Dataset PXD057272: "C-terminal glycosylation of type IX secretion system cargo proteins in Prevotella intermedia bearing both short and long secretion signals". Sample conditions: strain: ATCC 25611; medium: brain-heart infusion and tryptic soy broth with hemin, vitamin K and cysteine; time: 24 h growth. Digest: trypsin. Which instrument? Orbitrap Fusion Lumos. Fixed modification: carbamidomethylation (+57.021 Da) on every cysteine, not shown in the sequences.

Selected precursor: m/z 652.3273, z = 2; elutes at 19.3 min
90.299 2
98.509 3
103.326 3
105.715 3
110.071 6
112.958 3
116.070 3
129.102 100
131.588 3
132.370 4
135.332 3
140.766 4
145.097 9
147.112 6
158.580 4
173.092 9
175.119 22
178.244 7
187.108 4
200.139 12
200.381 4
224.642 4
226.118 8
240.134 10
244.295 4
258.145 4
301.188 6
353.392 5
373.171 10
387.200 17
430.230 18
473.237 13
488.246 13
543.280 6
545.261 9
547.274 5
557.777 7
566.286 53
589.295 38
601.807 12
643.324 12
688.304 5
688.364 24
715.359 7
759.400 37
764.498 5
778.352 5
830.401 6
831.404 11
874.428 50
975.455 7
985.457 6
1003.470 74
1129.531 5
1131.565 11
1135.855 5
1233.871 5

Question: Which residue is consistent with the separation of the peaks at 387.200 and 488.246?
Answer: The residue mass of threonine (T) is 101.048, which matches the gap of 101.046.

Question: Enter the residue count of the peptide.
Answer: 12 amino acid residues.

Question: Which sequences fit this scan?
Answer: TAKEDAVTTPDR
Estimated confidence: 99%

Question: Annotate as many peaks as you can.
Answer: y1 (175.119), y3 (387.200), y4 (488.246), y5 (589.295), y6 (688.364), y7 (759.400), y8 (874.428), y9 (1003.470), y10 (1131.565), y10++ (566.286), y11++ (601.807), b2 (173.092), b3 (301.188), b4 (430.230), b5 (545.261), b7 (715.359), b11 (1129.531), y9-H2O (985.457), y10-NH3++ (557.777), a2 (145.097), prec-H2O++ (643.324), internal-AK (200.139), internal-KE-H2O (240.134), internal-KE (258.145), internal-KED (373.171)

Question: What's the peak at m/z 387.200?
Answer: The m/z 387.200 peak is y3, meaning the last 3 residues (PDR), charge 1+.

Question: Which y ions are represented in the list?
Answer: y1, y3, y4, y5, y6, y7, y8, y9, y10 and y11.

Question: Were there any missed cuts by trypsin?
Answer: 1 found, after K3.